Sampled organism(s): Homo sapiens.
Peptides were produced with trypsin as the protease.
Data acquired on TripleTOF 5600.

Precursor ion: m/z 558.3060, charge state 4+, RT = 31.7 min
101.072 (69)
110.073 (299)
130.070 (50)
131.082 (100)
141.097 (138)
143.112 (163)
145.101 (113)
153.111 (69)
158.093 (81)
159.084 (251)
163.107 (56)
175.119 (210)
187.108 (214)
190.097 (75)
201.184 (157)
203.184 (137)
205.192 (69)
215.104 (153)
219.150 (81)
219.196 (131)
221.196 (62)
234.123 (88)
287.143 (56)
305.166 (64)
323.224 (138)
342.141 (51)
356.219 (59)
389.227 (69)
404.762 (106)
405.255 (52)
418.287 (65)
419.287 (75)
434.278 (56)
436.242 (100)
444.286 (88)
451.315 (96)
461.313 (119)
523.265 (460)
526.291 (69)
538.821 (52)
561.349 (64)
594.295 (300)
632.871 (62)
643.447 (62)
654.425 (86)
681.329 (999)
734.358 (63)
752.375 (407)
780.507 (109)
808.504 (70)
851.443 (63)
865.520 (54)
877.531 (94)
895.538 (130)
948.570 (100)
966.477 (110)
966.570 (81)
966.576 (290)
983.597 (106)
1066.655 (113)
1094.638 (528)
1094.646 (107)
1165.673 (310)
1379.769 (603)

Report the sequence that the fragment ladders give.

Converting the precursor at m/z 558.3060 (4+) to neutral mass gives 2229.195 Da.

The y-ion series, read from the C-terminus, with a start of 19.018 (water plus a proton):
y1 175.119: +156.101 = R
y? 523.265: +348.146 = unidentified residues
y? 594.295: +71.030 = A
y? 681.329: +87.034 = S
y? 752.375: +71.046 = A
y? 851.443: +99.068 = V
y? 966.477: +115.034 = D
From the last y ion up to MH+: 1263.73 = unidentified residues

b series from the N-terminal end, starting value H+ (1.007):
b1 461.313: +460.306 = R with the terminal +304.21
b? 808.504: +347.191 = unidentified residues
b? 895.538: +87.034 = S
b? 966.576: +71.038 = A
b? 1094.638: +128.062 = Q
b? 1165.673: +71.035 = A
b? 1379.769: +214.096 = a gap, perhaps D + V

Joining the ladders at b 1165.673 and y 966.477: 99.06 = V

These steps get as far as (itraq8)-R[347.191]SAQAVDVASA[348.146]R, leaving the gaps open.

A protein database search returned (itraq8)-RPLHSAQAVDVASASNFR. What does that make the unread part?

347.191 = PLH (calculated 347.196)
348.146 = SNF (calculated 348.143)
Total: 2229.192 Da calculated, 2229.195 Da from the precursor.

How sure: 99%
Fragment matches: 175.119: y1, 523.265: y4, 594.295: y5, 681.329: y6, 752.375: y7, 851.443: y8, 966.477: y9, 461.313: b1, 808.504: b4, 404.762: b4^2, 895.538: b5, 966.576: b6, 1094.638: b7, 1165.673: b8, 389.227: b8^3, 632.871: b9^2, 1379.769: b10, 158.093: y1-NH3, 305.166: y2-NH3, 734.358: y7-H2O, 654.425: b3-NH3, 877.531: b5-H2O, 948.570: b6-H2O, 538.821: b7-H2O^2, 643.447: a3, 187.108: internal VD-CO, 215.104: internal VD, 101.072: immonium Q, 110.073: immonium H